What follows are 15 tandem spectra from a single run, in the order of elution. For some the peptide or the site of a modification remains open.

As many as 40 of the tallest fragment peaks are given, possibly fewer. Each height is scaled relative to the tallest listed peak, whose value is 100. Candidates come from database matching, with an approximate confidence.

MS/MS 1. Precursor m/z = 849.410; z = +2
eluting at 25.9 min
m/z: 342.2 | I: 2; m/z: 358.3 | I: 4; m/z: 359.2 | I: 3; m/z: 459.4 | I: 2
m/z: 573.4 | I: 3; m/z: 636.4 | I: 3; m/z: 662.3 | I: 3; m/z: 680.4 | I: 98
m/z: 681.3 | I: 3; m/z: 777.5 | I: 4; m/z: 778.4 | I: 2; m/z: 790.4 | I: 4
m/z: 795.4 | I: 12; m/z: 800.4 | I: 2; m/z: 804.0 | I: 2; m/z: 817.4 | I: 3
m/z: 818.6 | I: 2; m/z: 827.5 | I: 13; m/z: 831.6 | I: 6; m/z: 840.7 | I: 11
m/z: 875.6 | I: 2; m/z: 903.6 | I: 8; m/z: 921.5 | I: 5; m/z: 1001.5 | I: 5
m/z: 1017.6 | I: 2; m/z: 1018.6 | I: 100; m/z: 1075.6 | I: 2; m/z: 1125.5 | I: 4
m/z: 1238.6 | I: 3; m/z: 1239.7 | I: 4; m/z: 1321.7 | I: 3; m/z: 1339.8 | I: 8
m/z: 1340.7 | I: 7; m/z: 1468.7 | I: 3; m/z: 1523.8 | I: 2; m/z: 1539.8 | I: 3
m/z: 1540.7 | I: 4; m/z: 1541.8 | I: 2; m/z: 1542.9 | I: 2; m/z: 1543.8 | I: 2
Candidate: [TMT6plex]-QTNGC[Carbamidomethyl]LN[Deamidated]GYTPSR
Estimated confidence: firm, 99%
Bond coverage: 10 of 12
Assignments: y3 at 359.2 | y6 at 680.4 | y7 at 795.4 | y10 at 1125.5 | y11 at 1239.7 | b1 at 358.3 | b2 at 459.4 | b3 at 573.4 | b5 at 790.4 | b6 at 903.6 | b7 at 1018.6 | b8 at 1075.6 | b9 at 1238.6 | b10 at 1339.8 | b12 at 1523.8 | y3-NH3 at 342.2 | y7-H2O at 777.5 | b7-NH3 at 1001.5 | b10-H2O at 1321.7 | a6 at 875.6 | prec-H2O++ at 840.7 | y6 M+1 at 681.3

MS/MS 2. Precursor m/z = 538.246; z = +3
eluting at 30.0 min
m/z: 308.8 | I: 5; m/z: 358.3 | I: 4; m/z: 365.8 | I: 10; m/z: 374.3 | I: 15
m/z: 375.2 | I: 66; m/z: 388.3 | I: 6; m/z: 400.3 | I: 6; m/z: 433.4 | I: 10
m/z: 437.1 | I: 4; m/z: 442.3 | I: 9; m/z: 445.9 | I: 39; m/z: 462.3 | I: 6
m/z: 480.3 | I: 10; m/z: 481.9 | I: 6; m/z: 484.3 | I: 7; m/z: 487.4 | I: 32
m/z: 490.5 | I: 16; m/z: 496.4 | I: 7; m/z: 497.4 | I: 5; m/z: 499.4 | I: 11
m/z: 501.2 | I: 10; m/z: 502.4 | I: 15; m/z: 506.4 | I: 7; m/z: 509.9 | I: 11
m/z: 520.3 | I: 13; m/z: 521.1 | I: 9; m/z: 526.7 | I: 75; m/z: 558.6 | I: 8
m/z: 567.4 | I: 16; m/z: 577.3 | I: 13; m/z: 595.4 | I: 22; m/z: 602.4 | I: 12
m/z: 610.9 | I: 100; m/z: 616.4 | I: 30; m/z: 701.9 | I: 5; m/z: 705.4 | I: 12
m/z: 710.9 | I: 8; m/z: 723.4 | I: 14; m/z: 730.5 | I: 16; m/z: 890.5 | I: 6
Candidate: [TMT6plex]-SAVENC[Carbamidomethyl]QDSW[Dioxidation]R
Estimated confidence: good, 85%
Other candidates: none of these - speculative, 15%
Bond coverage: 8 of 10
Assignments: y3 at 480.3 | y4 at 595.4 | y5 at 723.4 | y6++ at 442.3 | y7++ at 499.4 | b2 at 388.3 | b3 at 487.4 | b4 at 616.4 | b5 at 730.5 | b5++ at 365.8 | b6 at 890.5 | b6++ at 445.9 | b7++ at 509.9 | b8++ at 567.4 | b9++ at 610.9 | y2-H2O at 375.2 | y3-H2O at 462.3 | y4-H2O at 577.3 | y5-H2O at 705.4 | y6-H2O++ at 433.4 | y7-H2O++ at 490.5 | b10-H2O++ at 710.9

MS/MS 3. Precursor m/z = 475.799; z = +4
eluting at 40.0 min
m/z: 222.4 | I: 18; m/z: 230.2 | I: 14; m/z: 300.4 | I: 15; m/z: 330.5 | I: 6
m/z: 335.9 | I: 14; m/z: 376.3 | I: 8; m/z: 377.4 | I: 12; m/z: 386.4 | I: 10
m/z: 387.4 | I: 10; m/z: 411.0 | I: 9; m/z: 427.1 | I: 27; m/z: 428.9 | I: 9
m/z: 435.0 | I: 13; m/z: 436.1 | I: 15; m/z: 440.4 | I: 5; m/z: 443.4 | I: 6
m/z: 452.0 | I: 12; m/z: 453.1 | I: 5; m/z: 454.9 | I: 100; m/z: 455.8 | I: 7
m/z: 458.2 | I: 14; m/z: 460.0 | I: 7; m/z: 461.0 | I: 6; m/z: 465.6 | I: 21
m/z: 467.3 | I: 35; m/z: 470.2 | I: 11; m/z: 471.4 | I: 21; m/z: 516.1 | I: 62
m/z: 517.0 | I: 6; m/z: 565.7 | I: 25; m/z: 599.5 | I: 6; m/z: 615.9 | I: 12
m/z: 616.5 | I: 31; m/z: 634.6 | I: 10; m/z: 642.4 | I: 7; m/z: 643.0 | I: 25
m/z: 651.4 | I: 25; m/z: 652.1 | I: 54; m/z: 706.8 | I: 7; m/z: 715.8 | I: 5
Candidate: K[TMT6plex]LQATVQELQK[TMT6plex]R
Estimated confidence: good, 95%
Bond coverage: 5 of 11
Assignments: y5++ at 452.0 | y6++ at 516.1 | y7++ at 565.7 | y8++ at 615.9 | y9++ at 651.4 | b3 at 599.5 | b3++ at 300.4 | b4++ at 335.9 | b5++ at 386.4 | b6++ at 436.1 | a2 at 443.4 | y7+++ or b5-H2O++ at 377.4

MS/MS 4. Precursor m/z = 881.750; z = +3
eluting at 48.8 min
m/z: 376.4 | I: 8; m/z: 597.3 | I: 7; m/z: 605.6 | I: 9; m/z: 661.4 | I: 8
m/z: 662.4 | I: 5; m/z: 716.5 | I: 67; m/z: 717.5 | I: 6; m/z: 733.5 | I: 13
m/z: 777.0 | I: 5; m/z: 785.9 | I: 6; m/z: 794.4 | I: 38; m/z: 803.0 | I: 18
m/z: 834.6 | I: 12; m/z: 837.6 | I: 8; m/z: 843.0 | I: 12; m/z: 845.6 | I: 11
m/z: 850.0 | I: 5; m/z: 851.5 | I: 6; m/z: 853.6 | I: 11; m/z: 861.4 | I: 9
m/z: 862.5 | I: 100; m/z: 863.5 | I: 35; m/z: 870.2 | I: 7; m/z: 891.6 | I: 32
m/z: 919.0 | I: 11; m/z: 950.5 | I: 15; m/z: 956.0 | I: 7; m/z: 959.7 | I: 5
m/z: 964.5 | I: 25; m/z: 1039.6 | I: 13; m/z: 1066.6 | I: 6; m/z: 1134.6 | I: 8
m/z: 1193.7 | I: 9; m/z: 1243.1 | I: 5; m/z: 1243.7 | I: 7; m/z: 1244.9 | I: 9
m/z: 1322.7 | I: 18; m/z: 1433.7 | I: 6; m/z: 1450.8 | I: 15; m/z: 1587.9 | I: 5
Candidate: [TMT6plex]-NNFGAEPPHQN[Ammonia-loss]GEC[Carbamidomethyl]YPNEK[TMT6plex]
Estimated confidence: fair, 65%
Other candidates: none of these - speculative, 35%
Assignments: y1 at 376.4 | y4 at 716.5 | y6 at 1039.6 | y9 at 1322.7 | y10 at 1450.8 | y11 at 1587.9 | y11++ at 794.4 | y12++ at 843.0 | y13++ at 891.6 | b3 at 605.6 | b5 at 733.5 | b6 at 862.5 | b7 at 959.7 | b9 at 1193.7 | b9++ at 597.3 | b13++ at 803.0 | b15++ at 964.5 | b18++ at 1134.6 | y10-NH3 at 1433.7 | b6-NH3 at 845.6 | a6 or y12-NH3++ at 834.6 | y4 M+1 at 717.5 | b6 M+1 at 863.5

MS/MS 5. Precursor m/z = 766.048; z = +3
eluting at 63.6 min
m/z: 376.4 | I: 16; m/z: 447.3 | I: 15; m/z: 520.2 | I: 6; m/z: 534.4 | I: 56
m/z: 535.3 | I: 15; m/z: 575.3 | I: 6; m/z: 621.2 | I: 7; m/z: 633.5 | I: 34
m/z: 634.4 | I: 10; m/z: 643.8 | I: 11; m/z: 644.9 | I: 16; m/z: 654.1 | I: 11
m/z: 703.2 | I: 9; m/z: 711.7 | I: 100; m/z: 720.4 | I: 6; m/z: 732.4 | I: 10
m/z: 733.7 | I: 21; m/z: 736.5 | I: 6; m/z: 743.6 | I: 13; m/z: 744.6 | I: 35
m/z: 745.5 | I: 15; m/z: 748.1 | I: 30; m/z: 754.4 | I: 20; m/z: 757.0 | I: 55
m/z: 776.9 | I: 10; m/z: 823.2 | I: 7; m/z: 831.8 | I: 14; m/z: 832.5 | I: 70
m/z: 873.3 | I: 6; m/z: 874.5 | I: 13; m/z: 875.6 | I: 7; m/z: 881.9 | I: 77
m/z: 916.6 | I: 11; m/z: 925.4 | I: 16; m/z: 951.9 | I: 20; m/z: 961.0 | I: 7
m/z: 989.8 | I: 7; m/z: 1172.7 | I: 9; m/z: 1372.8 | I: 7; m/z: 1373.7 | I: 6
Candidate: [TMT6plex]-FC[Carbamidomethyl]AHEN[Deamidated]C[Carbamidomethyl]SADLQVSAK[TMT6plex]
Estimated confidence: fair, 65%
Other candidates: [TMT6plex]-FC[Carbamidomethyl]AHENC[Carbamidomethyl]SADLQVSAK[TMT6plex] at M+1 - speculative, 25%
Either deamidation, or the instrument picked a heavier isotope.
Assignments under the best match: y1 at 376.4 | y2 at 447.3 | y3 at 534.4 | y4 at 633.5 | y7 at 989.8 | b7++ at 575.3 | b12++ at 832.5 | b13++ at 881.9 | b14++ at 925.4 | y5-H2O at 743.6 | y5-NH3 at 744.6 | b14-H2O++ at 916.6 | y11-H2O++ or b10-H2O++ at 703.2 | b10++ or y11++ at 711.7 | y6 or b5 at 874.5 | y3 M+1 at 535.3 | y4 M+1 at 634.4

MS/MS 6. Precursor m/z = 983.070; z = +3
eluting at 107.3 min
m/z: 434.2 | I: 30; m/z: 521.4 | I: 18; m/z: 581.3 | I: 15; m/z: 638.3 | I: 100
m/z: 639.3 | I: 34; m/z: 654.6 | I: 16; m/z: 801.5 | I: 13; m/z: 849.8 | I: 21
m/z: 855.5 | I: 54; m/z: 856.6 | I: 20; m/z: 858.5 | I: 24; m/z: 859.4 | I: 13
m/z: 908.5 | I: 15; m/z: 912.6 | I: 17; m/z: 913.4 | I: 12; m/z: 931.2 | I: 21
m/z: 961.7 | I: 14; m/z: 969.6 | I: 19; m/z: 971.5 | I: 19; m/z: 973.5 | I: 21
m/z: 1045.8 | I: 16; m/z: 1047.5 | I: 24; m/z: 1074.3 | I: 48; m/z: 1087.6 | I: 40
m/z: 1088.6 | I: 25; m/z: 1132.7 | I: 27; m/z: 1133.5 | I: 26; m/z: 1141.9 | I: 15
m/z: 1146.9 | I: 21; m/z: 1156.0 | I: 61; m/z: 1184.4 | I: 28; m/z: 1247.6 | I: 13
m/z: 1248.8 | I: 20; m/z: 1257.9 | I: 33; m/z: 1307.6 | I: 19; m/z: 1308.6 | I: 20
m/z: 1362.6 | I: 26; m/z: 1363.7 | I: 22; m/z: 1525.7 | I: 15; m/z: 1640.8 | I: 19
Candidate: [TMT6plex]-GAYGGGYGGYDDYN[Deamidated]GYNDGYGFGSDR
Estimated confidence: good, 90%
Bond coverage: 17 of 25
Assignments: y4 at 434.2 | y5 at 581.3 | y6 at 638.3 | y7 at 801.5 | y8 at 858.5 | y9 at 973.5 | y10 at 1087.6 | y12 at 1307.6 | y12++ at 654.6 | y16++ at 908.5 | b3 at 521.4 | b7 at 855.5 | b8 at 912.6 | b9 at 969.6 | b10 at 1132.7 | b11 at 1247.6 | b12 at 1362.6 | b13 at 1525.7 | b14 at 1640.8 | b15++ at 849.8 | b16++ at 931.2 | b18++ at 1045.8 | b19++ at 1074.3 | b21++ at 1184.4 | b22++ at 1257.9 | b22-H2O++ at 1248.8 | y6 M+1 at 639.3 | b7 M+1 at 856.6 | y8 M+1 at 859.4 | b8 M+1 at 913.4 | y10 M+1 at 1088.6 | b12 M+1 at 1363.7

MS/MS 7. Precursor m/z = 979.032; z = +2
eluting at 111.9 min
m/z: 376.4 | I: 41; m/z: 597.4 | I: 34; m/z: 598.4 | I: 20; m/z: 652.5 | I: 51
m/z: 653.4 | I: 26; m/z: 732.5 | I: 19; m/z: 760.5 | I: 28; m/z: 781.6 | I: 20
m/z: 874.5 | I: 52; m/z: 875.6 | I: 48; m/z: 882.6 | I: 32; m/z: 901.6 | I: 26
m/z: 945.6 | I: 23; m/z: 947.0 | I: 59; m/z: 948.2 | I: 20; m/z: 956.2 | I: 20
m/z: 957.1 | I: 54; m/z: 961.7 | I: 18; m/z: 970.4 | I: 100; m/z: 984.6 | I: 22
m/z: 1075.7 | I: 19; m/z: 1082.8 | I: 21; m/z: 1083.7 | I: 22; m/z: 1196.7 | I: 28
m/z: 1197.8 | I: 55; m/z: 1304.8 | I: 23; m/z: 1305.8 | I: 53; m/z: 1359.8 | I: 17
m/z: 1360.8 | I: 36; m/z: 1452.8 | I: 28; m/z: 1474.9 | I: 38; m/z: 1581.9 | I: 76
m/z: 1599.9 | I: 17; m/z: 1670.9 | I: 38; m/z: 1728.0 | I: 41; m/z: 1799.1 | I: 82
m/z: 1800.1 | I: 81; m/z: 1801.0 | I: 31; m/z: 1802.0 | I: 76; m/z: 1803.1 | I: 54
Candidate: [TMT6plex]-GPVNYN[Deamidated]VTTEFEK[TMT6plex]
Estimated confidence: fair, 75%
Other candidates: [TMT6plex]-GPVNYNVTTEFEK[TMT6plex] at M+1 - speculative, 5%; [TMT6plex]-GPVN[Deamidated]YNVTTEFEK[TMT6plex] - speculative, 5%
Either deamidation, or the instrument picked a heavier isotope.
Assignments under the best match: y1 at 376.4 | y3 at 652.5 | y4 at 781.6 | y5 at 882.6 | y7 at 1082.8 | y8 at 1197.8 | y9 at 1360.8 | y10 at 1474.9 | y12 at 1670.9 | b4 at 597.4 | b5 at 760.5 | b8 at 1075.7 | b10 at 1305.8 | b11 at 1452.8 | b12 at 1581.9 | a5 at 732.5 | prec-H2O++ at 970.4 | y3 M+1 at 653.4

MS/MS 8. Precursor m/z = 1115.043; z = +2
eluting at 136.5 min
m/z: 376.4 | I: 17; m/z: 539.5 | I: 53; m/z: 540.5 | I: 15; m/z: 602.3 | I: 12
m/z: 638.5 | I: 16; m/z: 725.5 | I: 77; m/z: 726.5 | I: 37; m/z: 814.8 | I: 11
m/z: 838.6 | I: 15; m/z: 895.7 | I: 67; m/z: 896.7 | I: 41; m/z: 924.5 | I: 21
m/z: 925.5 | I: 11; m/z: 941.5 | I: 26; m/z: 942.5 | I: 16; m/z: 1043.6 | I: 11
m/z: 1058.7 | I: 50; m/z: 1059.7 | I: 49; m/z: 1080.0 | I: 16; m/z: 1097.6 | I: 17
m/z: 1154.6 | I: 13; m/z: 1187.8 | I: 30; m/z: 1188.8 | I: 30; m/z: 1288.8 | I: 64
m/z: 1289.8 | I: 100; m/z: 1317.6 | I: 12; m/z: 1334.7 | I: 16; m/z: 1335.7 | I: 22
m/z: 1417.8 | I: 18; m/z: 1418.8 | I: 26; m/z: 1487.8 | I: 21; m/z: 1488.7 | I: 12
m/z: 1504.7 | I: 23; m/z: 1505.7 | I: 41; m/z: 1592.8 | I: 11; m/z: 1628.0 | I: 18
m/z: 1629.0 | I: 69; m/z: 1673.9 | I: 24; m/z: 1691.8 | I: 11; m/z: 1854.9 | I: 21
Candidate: DEENNPLETEYGLSVYK[TMT6plex]
Estimated confidence: firm, 99%
Bond coverage: 11 of 16
Assignments: y1 at 376.4 | y2 at 539.5 | y3 at 638.5 | y4 at 725.5 | y5 at 838.6 | y6 at 895.7 | y7 at 1058.7 | y8 at 1187.8 | y9 at 1288.8 | y10 at 1417.8 | y12 at 1628.0 | y12++ at 814.8 | b5 at 602.3 | b8 at 941.5 | b11 at 1334.7 | b13 at 1504.7 | b8-NH3 at 924.5 | b10-NH3 at 1154.6 | b11-NH3 at 1317.6 | b13-NH3 at 1487.8 | b15-NH3 at 1673.9 | y2 M+1 at 540.5 | y4 M+1 at 726.5 | y6 M+1 at 896.7 | b8-NH3 M+1 at 925.5 | b8 M+1 at 942.5 | b13-NH3 M+1 at 1488.7

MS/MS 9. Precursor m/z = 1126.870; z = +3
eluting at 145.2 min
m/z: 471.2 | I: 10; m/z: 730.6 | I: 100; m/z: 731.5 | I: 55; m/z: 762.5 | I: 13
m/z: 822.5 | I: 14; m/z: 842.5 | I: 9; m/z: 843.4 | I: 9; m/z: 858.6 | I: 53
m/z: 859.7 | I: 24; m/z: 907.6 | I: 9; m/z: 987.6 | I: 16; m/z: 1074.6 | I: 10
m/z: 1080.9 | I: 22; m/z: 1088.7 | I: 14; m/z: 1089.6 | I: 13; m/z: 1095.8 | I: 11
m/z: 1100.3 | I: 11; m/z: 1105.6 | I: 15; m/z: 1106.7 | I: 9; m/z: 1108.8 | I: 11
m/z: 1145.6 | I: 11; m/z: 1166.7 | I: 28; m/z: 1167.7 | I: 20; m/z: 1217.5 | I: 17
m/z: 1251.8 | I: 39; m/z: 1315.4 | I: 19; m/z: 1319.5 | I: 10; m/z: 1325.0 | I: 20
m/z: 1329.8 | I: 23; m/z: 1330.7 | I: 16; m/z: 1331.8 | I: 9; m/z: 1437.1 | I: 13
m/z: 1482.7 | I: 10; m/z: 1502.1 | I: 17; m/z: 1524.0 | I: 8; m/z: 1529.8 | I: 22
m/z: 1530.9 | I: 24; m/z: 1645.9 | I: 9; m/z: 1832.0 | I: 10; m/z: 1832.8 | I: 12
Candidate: [TMT6plex]-MSGTDVC[Carbamidomethyl]SVYSLDSVEEAETEQPQEK[TMT6plex] at M+2
Estimated confidence: good, 90%
Bond coverage: 9 of 25
Assignments: y4 at 730.6 | y5 at 858.6 | y6 at 987.6 | y7 at 1088.7 | y12 at 1645.9 | b9 at 1166.7 | b10 at 1329.8 | b12 at 1529.8 | b18++ at 1080.9 | b22-H2O++ at 1315.4 | y23++ or b24++ at 1437.1 | y4 M+1 at 731.5 | y5 M+1 at 859.7 | b9 M+1 at 1167.7 | b10 M+1 at 1330.7 | b12 M+1 at 1530.9

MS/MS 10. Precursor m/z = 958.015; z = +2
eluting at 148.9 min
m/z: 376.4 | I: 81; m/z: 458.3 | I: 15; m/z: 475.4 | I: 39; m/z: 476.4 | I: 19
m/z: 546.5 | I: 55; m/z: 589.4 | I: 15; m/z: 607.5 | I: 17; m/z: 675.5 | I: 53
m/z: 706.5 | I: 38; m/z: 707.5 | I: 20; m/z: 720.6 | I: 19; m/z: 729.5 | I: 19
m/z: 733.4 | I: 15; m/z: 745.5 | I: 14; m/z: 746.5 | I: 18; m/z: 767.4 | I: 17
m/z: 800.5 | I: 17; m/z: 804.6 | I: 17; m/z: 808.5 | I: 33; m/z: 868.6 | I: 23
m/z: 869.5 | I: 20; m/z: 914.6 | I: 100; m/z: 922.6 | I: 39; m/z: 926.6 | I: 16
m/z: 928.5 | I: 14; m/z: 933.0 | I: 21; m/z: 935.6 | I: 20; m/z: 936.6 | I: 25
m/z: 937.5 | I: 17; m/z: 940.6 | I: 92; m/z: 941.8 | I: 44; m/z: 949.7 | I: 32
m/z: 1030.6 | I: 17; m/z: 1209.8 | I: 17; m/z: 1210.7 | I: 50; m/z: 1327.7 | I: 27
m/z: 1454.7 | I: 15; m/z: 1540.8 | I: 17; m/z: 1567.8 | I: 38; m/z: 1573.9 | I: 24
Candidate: [TMT6plex]-LTFDT[Formyl]TFSPNTGK[TMT6plex]
Estimated confidence: speculative, 15%
Other candidates: [TMT6plex]-LTFDTT[Formyl]FSPNTGK[TMT6plex] - speculative, 15%; none of these - fair, 70%
Localization is not certain.
Assignments under the best match: y1 at 376.4 | y5 at 745.5 | y9 at 1209.8 | b4 at 706.5 | b6 at 936.6 | y11-NH3 or a11 at 1454.7 | b4 M+1 at 707.5 | b6 M+1 at 937.5

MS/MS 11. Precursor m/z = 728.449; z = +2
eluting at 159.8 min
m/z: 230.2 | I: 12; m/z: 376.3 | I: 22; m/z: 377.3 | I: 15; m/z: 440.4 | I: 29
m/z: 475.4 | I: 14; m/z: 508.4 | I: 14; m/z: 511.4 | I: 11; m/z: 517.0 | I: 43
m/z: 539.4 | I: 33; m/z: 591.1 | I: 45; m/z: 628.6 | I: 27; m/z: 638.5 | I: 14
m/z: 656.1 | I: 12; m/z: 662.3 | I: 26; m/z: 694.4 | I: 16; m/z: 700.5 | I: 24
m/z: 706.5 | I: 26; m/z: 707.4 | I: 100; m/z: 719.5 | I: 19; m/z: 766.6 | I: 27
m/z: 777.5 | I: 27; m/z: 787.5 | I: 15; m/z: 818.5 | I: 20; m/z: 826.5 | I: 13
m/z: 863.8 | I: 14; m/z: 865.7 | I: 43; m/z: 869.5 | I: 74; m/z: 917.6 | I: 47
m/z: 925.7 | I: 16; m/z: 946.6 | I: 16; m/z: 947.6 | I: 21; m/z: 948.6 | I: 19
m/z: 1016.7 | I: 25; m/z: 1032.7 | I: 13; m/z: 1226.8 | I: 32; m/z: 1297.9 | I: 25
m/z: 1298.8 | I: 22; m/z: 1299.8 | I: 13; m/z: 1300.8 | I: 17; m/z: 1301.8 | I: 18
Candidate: [TMT6plex]-PLVVQVPTFAR
Estimated confidence: firm, 99%
Bond coverage: 5 of 10
Assignments: y7 at 818.5 | y8 at 917.6 | y9 at 1016.7 | b2 at 440.4 | b3 at 539.4 | b4 at 638.5 | b5 at 766.6 | b6 at 865.7 | y3-NH3 at 376.3 | a3 at 511.4 | prec-H2O++ at 719.5

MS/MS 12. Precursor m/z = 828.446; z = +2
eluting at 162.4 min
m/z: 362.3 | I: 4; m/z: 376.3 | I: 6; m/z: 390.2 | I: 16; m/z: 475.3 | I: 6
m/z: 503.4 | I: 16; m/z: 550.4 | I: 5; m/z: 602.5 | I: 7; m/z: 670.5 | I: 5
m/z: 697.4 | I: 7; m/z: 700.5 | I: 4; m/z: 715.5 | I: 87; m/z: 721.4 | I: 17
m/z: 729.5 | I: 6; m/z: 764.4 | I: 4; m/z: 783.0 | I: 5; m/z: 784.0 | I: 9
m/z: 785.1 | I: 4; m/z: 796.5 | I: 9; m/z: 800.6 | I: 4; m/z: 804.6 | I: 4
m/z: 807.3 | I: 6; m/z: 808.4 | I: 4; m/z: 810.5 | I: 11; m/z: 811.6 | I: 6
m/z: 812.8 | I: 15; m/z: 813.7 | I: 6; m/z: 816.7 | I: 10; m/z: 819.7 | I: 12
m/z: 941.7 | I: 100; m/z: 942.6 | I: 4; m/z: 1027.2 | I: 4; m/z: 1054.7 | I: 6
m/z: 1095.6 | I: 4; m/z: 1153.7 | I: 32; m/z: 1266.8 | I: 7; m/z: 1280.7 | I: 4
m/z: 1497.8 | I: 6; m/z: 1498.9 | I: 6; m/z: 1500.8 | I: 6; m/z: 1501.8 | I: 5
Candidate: [TMT6plex]-C[Carbamidomethyl]LPDPFFSSK[TMT6plex]
Estimated confidence: firm, 99%
Bond coverage: 5 of 9 | Peptide ends: one end was not made by the enzyme
Assignments: y1 at 376.3 | y3 at 550.4 | y6 at 941.7 | y8 at 1153.7 | y9 at 1266.8 | b1 at 390.2 | b2 at 503.4 | b4 at 715.5 | b9 at 1280.7 | a1 at 362.3 | a2 at 475.3 | prec-H2O++ at 819.7 | y6 M+1 at 942.6

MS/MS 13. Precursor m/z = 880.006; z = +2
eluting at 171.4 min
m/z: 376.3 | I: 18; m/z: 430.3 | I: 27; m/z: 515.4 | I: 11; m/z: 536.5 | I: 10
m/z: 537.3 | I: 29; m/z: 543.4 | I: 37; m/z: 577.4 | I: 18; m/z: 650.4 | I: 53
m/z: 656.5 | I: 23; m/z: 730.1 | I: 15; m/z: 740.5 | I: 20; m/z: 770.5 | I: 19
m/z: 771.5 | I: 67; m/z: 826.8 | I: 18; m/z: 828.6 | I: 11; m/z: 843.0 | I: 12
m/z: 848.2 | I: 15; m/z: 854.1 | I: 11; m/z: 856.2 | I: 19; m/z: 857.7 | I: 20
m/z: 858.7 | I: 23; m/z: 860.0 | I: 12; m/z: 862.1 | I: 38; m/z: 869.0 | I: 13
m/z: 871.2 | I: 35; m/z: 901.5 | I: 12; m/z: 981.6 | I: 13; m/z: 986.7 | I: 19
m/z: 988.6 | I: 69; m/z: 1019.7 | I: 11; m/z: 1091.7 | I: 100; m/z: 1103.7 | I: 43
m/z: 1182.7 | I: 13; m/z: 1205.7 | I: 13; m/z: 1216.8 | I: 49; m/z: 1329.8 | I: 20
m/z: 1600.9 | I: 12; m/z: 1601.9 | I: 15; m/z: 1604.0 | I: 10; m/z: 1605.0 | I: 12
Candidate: [TMT6plex]-SLIIN[Deamidated]TFYSNK[TMT6plex]
Estimated confidence: firm, 99%
Bond coverage: 7 of 10
Assignments: y1 at 376.3 | y3 at 577.4 | y4 at 740.5 | y6 at 988.6 | y7 at 1103.7 | y8 at 1216.8 | y9 at 1329.8 | b2 at 430.3 | b3 at 543.4 | b4 at 656.5 | b5 at 771.5 | b7 at 1019.7 | b8 at 1182.7 | a3 at 515.4 | prec-H2O++ at 871.2

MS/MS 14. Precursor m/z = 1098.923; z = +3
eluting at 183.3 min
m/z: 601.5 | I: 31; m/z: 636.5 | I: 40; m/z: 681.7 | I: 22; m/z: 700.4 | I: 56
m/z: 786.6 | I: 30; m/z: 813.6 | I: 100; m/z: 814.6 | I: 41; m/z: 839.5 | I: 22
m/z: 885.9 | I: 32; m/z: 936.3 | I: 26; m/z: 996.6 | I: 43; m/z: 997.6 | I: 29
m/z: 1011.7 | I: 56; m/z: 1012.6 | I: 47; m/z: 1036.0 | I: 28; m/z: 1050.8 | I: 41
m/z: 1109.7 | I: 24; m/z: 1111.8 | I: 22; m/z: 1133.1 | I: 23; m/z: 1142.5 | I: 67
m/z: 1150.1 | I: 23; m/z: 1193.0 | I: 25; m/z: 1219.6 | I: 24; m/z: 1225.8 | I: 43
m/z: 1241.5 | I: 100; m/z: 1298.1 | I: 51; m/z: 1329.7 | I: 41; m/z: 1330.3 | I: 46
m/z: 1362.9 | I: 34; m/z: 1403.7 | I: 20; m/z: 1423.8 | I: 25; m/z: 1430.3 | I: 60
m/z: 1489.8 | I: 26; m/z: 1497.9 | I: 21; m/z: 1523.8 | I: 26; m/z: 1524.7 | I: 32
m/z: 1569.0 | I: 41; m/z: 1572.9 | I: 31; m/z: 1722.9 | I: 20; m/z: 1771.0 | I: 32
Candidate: [TMT6plex]-ANGEVLPTPGQETPTPIHDLSASDFLK[TMT6plex] at M+2
Estimated confidence: tentative, 50%
Other candidates: [TMT6plex]-ANGEVLPTPGQ[Deamidated]ETPTPIHDLSASDFLK[TMT6plex] at M+1 - speculative, 35%
Either deamidation, or the instrument picked a heavier isotope.
Assignments under the best match: y3 at 636.5 | y7 at 996.6 | y8 at 1109.7 | y10++ at 681.7 | y12++ at 786.6 | y14++ at 885.9 | y15++ at 936.3 | b4 at 601.5 | b5 at 700.4 | b6 at 813.6 | b8 at 1011.7 | b13 at 1523.8 | b21++ at 1193.0 | b24++ at 1329.7 | y19-H2O++ or y19-NH3++ at 1133.1 | b22-H2O++ or b22-NH3++ at 1219.6 | b6 M+1 at 814.6 | y7 M+1 at 997.6

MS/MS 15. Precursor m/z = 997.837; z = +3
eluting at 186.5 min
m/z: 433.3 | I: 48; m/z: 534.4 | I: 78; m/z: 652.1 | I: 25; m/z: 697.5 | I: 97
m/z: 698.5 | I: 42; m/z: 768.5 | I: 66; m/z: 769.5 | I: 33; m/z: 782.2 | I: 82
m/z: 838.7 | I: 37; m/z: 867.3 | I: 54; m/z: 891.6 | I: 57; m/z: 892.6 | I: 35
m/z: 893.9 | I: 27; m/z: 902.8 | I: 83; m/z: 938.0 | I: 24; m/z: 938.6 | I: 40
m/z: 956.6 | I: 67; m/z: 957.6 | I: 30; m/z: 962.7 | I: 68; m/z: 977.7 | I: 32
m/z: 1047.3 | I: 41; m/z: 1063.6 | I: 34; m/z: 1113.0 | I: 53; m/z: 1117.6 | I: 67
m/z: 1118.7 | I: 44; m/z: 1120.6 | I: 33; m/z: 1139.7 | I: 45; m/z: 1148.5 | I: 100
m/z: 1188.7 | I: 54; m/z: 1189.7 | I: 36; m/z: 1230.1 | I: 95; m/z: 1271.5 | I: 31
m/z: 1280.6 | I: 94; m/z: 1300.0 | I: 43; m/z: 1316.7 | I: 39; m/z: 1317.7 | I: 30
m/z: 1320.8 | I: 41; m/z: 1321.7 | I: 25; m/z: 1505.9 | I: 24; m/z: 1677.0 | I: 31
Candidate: [TMT6plex]-QAFTDVATGSLGQ[Deamidated]GLGAAC[Carbamidomethyl]GMAYTGK[TMT6plex]
Estimated confidence: speculative, 25%
Other candidates: none of these - fair, 75%
Assignments: y2 at 433.3 | y3 at 534.4 | y4 at 697.5 | y5 at 768.5 | y7 at 956.6 | b6 at 891.6 | b7 at 962.7 | b8 at 1063.6 | b9 at 1120.6 | b11 at 1320.8 | b15 at 1677.0 | b17++ at 902.8 | b18++ at 938.6 | b20++ at 1047.3 | b22++ at 1148.5 | b23++ at 1230.1 | b11-H2O++ at 652.1 | y4 M+1 at 698.5 | y5 M+1 at 769.5 | b6 M+1 at 892.6 | y7 M+1 at 957.6 | b11 M+1 at 1321.7

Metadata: Sample origin: Homo sapiens. The sample: run type: fraction series; strain: Jurkat; material: cells; health: T-cell acute lymphoblastic leukemia cell line; time: 4 hours; tmt channels: vehicle (DMSO) x3, ALV1 1 µM, ALV2 1 µM; fraction: 18. The peptides result from digestion with trypsin. The measurements used Orbitrap Fusion Lumos as the mass spectrometer and CID for fragmentation. Fragments were measured at unit resolution, so match them within 0.5 m/z.